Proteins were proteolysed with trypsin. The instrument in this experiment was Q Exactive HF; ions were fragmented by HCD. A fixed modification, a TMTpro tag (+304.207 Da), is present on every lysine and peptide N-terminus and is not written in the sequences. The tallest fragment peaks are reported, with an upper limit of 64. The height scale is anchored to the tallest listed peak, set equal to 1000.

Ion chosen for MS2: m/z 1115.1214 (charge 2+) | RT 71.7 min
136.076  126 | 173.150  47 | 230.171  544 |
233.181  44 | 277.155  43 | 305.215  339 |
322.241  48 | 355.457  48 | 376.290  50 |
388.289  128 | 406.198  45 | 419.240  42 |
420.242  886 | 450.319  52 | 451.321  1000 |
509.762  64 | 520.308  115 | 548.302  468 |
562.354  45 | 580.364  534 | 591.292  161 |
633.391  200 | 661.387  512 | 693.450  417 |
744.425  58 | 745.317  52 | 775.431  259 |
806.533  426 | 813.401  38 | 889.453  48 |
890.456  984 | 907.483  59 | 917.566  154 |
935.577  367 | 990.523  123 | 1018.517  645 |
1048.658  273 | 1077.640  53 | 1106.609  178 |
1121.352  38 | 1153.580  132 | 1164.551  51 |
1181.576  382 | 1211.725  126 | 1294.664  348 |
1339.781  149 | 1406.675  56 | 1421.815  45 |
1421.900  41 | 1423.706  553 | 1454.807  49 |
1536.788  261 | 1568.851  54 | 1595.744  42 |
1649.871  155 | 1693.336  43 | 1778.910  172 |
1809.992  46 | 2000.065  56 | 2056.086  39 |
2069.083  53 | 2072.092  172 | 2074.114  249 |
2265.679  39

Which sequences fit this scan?
  DQLNDQYLELLEK, 99%

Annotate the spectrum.
451.321 y1, 580.364 y2, 693.450 y3, 806.533 y4, 935.577 y5, 1048.658 y6, 1211.725 y7, 1339.781 y8, 1454.807 y9, 1568.851 y10, 1809.992 y12, 420.242 b1, 548.302 b2, 661.387 b3, 775.431 b4, 890.456 b5, 1018.517 b6, 1181.576 b7, 1294.664 b8, 1423.706 b9, 1536.788 b10, 1649.871 b11, 1778.910 b12, 562.354 y2-H2O, 917.566 y5-H2O, 1164.551 b7-NH3, 1406.675 b9-NH3, 520.308 a2, 633.391 a3, 990.523 a6, 1153.580 a7, 1106.609 precursor-NH3++, 277.155 YL internal, 406.198 YLE internal, 136.076 imm. Y, 305.215 cleaved tag

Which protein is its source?
Coiled-coil domain-containing protein 93 (Ccdc93, Q7TQK5), residues 587 to 599.

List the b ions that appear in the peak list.
b1, b2, b3, b4, b5, b6, b7, b8, b9, b10, b11 and b12.

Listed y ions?
y1, y2, y3, y4, y5, y6, y7, y8, y9, y10 and y12.

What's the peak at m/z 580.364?
Ion y2 is the peak at m/z 580.364: the last 2 residues (EK), charge 1+.